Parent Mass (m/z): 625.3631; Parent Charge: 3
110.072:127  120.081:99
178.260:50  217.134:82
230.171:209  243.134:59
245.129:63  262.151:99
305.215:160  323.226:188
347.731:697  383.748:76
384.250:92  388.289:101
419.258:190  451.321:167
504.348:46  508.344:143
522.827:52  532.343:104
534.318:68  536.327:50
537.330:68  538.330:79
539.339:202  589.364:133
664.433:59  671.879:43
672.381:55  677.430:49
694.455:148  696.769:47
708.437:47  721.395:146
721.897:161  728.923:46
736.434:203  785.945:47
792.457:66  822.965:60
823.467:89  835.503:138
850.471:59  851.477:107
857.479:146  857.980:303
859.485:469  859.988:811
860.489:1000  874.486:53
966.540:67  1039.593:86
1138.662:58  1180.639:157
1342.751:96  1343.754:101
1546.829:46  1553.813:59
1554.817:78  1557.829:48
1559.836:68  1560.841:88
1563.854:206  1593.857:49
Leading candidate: (tmtpro)-NIGFVMVDSRK(tmtpro) (high, 90%)
Mods: a TMTpro tag on the N-terminus and a TMTpro tag on K11; Elemental formula: C71[13C]14H142N18[15N]4O22S; Calculated monoisotopic mass: 1873.0741 Da; Error: -3.5 ppm; Bond coverage: 8 of 10; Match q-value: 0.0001; Protein match: Calsequestrin-2 (Casq2, O09161); Taxon: Mus musculus
Ion assignments: immonium F = 120.081, whole tag = 305.215, y3^2 = 347.731, b1 = 419.258, y1 = 451.321, a2 = 504.348, b2 = 532.343, b3 = 589.364, y9^2 = 671.879, y9^2 isotope = 672.381, y3-17 = 677.430, y3 = 694.455, a4 = 708.437, b4 = 736.434, y4-17 = 792.457, b5 = 835.503, b6 = 966.540, y6 = 1039.593, y7 = 1138.662, b8 = 1180.639, y9 = 1342.751, y9 isotope = 1343.754

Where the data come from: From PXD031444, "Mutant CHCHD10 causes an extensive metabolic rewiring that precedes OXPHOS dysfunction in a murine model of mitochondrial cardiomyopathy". The sample was prepared from Mus musculus. Recorded for this sample: material: heart. Proteins were digested with trypsin. The fragmentation method was HCD, and the measurements were made on Orbitrap Fusion Lumos.